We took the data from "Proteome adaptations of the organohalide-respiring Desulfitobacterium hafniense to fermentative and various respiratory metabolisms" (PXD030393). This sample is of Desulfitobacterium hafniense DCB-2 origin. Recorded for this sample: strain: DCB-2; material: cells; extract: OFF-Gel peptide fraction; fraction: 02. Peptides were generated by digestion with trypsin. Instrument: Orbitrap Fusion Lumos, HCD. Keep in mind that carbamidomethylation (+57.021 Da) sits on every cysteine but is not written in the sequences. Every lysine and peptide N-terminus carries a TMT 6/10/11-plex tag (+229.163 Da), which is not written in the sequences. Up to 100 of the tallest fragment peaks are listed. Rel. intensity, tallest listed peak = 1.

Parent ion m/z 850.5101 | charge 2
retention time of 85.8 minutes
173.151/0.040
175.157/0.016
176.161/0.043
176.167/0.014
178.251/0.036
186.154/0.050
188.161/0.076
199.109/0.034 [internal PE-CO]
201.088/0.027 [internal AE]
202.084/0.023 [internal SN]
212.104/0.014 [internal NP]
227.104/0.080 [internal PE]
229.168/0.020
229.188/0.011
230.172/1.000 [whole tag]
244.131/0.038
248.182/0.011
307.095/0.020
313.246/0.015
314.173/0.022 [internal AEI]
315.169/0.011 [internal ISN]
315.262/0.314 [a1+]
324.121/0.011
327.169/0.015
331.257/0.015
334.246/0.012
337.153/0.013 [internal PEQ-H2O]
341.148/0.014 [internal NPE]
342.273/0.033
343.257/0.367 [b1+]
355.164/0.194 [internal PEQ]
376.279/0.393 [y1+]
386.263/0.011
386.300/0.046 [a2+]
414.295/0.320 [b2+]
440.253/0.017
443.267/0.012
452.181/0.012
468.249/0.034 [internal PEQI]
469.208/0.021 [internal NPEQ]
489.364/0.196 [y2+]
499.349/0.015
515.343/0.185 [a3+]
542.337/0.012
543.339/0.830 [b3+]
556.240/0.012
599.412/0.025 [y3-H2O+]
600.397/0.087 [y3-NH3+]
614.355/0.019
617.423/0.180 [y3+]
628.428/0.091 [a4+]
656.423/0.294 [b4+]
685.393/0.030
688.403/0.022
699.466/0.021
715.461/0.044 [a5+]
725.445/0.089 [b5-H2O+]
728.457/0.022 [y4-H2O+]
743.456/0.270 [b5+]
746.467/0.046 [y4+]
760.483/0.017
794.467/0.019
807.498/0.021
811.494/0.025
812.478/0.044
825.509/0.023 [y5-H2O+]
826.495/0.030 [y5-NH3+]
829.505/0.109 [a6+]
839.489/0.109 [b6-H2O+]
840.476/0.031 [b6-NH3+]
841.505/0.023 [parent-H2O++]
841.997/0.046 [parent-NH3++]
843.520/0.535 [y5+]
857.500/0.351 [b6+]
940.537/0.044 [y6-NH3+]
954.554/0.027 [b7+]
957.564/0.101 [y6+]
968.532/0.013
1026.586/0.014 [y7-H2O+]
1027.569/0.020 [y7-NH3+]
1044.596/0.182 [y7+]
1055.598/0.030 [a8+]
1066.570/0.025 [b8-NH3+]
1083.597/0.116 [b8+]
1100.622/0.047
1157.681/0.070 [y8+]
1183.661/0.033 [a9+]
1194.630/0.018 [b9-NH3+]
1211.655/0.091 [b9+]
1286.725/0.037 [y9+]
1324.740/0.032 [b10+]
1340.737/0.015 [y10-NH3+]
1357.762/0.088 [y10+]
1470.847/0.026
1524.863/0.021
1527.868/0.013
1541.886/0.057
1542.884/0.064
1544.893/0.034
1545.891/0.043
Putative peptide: IAEISNPEQIK (prob. 0.99)
Mods: only the fixed ones
Molecular formula: C70[13C]8H132N16[15N]2O23
Monoisotopic mass: 1698.9922 Da
Precursor error: +7.9 ppm
Cleavages seen: 10 of 10
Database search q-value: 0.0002
Protein: Beta sliding clamp (Dhaf_0002, B8FXW7)
Location: 179-189
Organism: Desulfitobacterium hafniense
Residues the ladder does not order: none